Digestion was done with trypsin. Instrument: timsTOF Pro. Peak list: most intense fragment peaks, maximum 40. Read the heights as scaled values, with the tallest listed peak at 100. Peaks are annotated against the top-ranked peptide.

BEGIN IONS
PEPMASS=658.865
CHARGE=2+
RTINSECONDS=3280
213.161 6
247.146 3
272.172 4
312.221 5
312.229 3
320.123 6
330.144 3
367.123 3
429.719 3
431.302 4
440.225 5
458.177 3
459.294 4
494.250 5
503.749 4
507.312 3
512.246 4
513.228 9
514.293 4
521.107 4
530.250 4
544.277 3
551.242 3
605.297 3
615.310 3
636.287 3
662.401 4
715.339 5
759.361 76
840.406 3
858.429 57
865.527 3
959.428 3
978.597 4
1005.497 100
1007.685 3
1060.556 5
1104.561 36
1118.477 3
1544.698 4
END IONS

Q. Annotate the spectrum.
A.
m/z 213.161: b2
m/z 247.146: int VF
m/z 272.172: y2
m/z 312.229: b3
m/z 429.719: y7^2
m/z 431.302: a4
m/z 459.294: b4
m/z 494.250: y8-H2O^2
m/z 512.246: y4-H2O
m/z 513.228: y4-NH3
m/z 530.250: y4
m/z 544.277: y9-NH3^2
m/z 759.361: y6
m/z 840.406: y7-H2O
m/z 858.429: y7
m/z 1005.497: y8
m/z 1104.561: y9

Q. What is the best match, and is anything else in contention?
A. VLVFVTQEEPR, firm

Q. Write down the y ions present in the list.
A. y2, y4, y6, y7, y8 and y9.

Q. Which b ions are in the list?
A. b2, b3 and b4.